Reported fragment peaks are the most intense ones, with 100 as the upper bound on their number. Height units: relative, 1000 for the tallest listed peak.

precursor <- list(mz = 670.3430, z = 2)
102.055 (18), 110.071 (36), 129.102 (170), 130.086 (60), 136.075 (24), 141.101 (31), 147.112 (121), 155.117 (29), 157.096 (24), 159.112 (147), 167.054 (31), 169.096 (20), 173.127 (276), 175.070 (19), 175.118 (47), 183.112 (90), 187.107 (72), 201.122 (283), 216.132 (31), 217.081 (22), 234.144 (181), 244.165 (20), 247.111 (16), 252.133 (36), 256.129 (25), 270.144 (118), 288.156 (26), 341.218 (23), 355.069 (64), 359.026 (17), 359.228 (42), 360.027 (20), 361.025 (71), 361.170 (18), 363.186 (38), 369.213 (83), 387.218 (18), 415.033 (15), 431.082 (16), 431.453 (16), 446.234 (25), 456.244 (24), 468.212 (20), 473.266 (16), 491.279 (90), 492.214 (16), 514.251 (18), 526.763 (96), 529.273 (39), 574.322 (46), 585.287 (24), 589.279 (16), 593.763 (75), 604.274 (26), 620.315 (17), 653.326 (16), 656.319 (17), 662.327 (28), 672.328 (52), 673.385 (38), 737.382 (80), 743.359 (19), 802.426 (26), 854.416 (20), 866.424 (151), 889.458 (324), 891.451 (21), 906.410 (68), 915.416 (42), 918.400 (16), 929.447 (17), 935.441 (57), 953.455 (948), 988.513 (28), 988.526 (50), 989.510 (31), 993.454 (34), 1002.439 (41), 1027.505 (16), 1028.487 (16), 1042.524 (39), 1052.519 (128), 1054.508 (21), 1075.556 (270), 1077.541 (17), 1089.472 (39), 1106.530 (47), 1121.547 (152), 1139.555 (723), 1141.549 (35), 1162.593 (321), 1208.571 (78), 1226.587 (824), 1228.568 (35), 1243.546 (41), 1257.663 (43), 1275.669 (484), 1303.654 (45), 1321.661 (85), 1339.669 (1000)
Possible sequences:
1. ISSVSEVM[+15.9949]KESK (99%)
Modifications: oxidation on M8
Molecular formula: C55H98N14O22S
Calculated monoisotopic mass: 1338.6701 Da
Precursor mass error: +1.0 ppm
Explained intensity: 77%
From protein: MICOS complex subunit MIC60 (IMMT, Q16891)
Residues: 111-122
Observed mass: 1338.671 Da
Order not fixed by the main ion series: V7-M8
Interpreted peaks:
precursor 1339.669
y8 953.455
y11 1226.587
y10 1139.555
y8-64 889.458
y11-64 1162.593
b2 201.122
a2 173.127
y10-64 1075.556
y2 234.144
y1-18 129.102
y10-18 1121.547
y7 866.424
SV-28 internal 159.112
y9 1052.519
y1 147.112
b3-18 270.144
y9^2 526.763
b2-18 183.112
y4 491.279
b4-18 369.213
y6 737.382
y11-18 1208.571
SV internal 187.107
y1-17 130.086
y8-18 935.441
y9-64 988.526
b10 1106.530
a4 359.228
y6-64 673.385
y3 363.186
y2-18 216.132
y7-64 802.426
b3 288.156
b6-18 585.287
b5-18 456.244
SE internal 217.081
SV-18 internal 169.096
SS internal 175.070
b4 387.218
SSVS internal 361.170
imm E 102.055
y4-18 473.266
VM[+15.9949] internal 247.111

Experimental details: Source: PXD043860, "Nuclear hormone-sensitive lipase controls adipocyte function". Derived from Homo sapiens. Proteins were cut into peptides with trypsin. These spectra were measured on Q Exactive. The software merged each recognised isotope cluster into one peak at charge 1.